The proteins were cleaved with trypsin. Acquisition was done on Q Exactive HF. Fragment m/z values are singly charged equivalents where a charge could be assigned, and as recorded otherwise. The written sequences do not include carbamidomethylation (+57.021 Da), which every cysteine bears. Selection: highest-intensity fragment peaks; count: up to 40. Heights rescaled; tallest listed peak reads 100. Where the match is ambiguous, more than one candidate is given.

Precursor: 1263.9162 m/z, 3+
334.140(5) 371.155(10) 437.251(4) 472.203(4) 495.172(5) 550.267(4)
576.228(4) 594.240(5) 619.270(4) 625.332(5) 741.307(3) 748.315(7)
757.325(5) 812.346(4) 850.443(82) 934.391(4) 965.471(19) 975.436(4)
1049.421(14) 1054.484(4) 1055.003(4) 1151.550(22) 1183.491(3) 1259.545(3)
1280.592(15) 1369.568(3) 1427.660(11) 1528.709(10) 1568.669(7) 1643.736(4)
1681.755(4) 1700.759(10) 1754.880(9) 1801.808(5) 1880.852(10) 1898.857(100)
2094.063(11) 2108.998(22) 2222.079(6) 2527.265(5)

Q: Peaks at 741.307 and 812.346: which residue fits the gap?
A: A gap of 71.039 fits alanine (A), residue mass 71.037.

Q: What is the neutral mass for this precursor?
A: 3788.727 Da, the result of (m/z minus 1.00728) times 3.

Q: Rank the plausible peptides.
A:
1. SYEDVFAGDAQWQALPIPTGDTFEWDPQSTYVR (prob. 99%)

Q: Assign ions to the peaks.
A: internal-PTGD (371.155) | y3+ (437.251) | internal-PTGDT (472.203) | b4+ (495.172) | b5-H2O+ (576.228) | b5+ (594.240) | internal-PTGDTF (619.270) | y5+ (625.332) | b6+ (741.307) | b7+ (812.346) | y7+ (850.443) | y8+ (965.471) | y18++ (1055.003) | y9+ (1151.550) | b11+ (1183.491) | y10+ (1280.592) | b12+ (1369.568) | y11+ (1427.660) | y12+ (1528.709) | b14+ (1568.669) | y13+ (1643.736) | b15+ (1681.755) | y14+ (1700.759) | y15+ (1801.808) | y16-H2O+ (1880.852) | y16+ (1898.857) | y18+ (2108.998) | y19+ (2222.079)

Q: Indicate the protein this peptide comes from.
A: Aconitate hydratase (acnA, A0ABY3YWV9), residues 622 to 654.